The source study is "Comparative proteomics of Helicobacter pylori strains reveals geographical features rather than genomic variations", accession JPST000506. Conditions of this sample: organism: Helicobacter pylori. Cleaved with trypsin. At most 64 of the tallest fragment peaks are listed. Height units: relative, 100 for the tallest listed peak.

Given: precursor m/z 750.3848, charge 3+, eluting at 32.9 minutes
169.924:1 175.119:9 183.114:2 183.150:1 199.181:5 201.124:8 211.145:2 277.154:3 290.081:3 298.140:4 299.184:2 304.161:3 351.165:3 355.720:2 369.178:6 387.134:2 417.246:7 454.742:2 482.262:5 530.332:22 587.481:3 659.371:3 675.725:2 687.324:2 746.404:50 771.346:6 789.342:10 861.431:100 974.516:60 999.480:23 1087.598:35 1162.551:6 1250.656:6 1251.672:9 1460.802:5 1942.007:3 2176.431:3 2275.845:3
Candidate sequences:
* EVSAIC(+57.02)EPLYLIDSELLER [0.50]
* EVSALC(+57.02)EPLYLIDSELLER [0.50]
Mass alone cannot separate the I and L versions.
Precursor neutral mass: 2248.133 Da
Annotated peaks, taking the likeliest candidate: y1 175.119, int. PL-CO 183.150, a2 201.124, int. PL 211.145, int. LY 277.154, int. C(+57.02)E 290.081, b3-H2O 298.140, y2 304.161, b4-H2O 369.178, int. C(+57.02)EP 387.134, y3 417.246, b5-H2O 482.262, y4 530.332, y5 659.371, y6 746.404, b7 789.342, y7 861.431, y8 974.516, b9 999.480, y9 1087.598, b10 1162.551, y10 1250.656, y12 1460.802